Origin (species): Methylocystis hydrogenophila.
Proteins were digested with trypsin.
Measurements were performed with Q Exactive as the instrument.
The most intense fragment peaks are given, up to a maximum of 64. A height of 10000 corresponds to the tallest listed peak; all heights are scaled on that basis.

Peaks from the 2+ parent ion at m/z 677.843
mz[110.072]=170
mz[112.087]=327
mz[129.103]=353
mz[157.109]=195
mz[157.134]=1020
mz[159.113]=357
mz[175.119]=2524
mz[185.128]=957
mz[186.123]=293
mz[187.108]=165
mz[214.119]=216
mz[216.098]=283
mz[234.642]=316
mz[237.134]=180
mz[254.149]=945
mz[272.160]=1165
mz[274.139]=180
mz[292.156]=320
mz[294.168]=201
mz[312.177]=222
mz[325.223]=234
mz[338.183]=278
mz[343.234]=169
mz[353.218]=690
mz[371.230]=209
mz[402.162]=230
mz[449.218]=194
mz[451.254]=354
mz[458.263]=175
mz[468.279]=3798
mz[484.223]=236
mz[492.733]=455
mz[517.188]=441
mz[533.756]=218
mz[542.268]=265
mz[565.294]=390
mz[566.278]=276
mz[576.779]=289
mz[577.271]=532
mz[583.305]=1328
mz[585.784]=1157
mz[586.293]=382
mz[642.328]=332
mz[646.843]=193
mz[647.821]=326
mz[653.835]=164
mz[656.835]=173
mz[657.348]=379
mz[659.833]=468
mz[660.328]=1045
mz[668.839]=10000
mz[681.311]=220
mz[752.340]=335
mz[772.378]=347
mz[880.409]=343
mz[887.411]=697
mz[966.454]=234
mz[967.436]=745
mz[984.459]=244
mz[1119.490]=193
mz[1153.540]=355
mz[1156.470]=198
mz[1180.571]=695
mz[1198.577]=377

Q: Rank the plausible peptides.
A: ALSVSQADDHRR, 99%

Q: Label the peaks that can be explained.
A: Imm-H 110.072, Imm-R-NH3 112.087, y1-H2O 157.109, a2 157.134, int. SV-CO 159.113, y1 175.119, b2 185.128, int. SV 187.108, int. SQ 216.098, b3-H2O 254.149, b3 272.160, int. SVS 274.139, int. HR 294.168, a4 343.234, b4-H2O 353.218, b4 371.230, int. SQAD 402.162, y7++ 449.218, y3-NH3 451.254, b5 458.263, y3 468.279, y8-NH3++ 484.223, y8++ 492.733, y9-NH3++ 533.756, y9++ 542.268, y4-H2O 565.294, y4-NH3 566.278, y10-H2O++ 576.779, y10-NH3++ 577.271, y4 583.305, y10++ 585.784, y11++ 642.328, p-H2O++ 668.839, y5-NH3 681.311, y6-NH3 752.340, b8 772.378, y7-NH3 880.409, b9 887.411, y8-H2O 966.454, y8-NH3 967.436, y8 984.459, y10-NH3 1153.540, b11 1180.571

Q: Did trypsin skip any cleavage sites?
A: 1, after R11.